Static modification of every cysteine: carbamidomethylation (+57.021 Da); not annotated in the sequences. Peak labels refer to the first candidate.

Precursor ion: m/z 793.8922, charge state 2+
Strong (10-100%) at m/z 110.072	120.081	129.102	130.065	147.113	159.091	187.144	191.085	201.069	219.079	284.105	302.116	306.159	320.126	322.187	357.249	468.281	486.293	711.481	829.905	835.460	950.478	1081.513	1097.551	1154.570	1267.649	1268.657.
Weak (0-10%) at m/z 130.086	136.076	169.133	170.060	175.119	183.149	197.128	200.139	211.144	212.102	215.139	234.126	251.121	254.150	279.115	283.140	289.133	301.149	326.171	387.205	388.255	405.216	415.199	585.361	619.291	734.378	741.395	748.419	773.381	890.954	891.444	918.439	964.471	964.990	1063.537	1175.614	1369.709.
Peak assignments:
* 147.113 = y1
* 357.249 = y3
* 486.293 = y4
* 585.361 = y5
* 748.419 = y6
* 835.460 = y7
* 950.478 = y8
* 1097.551 = y9
* 1154.570 = y10
* 1267.649 = y11
* 219.079 = b2
* 320.126 = b3
* 129.102 = y1-H2O
* 130.086 = y1-NH3
* 468.281 = y4-H2O
* 201.069 = b2-H2O
* 302.116 = b3-H2O
* 415.199 = b4-H2O
* 619.291 = b6-H2O
* 191.085 = a2
* 183.149 = internal PL-CO
* 187.144 = internal TL-CO
* 197.128 = internal TL-H2O
* 211.144 = internal PL
* 215.139 = internal TL
* 326.171 = internal VEP
* 120.081 = imm. F
* 136.076 = imm. Y
* 1268.657 = y11 M+1
Plausible peptides: {"MSTLGFDSYVEPLK": "99%"}
Modified residues: none | Chemical formula: C72H111N15O23S | Organism: Homo sapiens | Precursor neutral mass: 1585.770 Da | Stretches of unproven order: M1-S2, P12-L13

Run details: The sample was prepared from Homo sapiens. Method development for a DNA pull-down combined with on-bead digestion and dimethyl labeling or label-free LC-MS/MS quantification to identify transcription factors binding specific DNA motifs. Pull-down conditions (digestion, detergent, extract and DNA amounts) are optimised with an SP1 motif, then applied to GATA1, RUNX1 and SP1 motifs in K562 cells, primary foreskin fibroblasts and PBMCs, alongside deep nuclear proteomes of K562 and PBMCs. Experimental condition: strain: K562; treatment: none (nuclear proteome); extract: nuclear extract, FASP digest; method: label-free, SAX fractionation; fraction: SAX pH 5. Spectra were acquired by HCD fragmentation.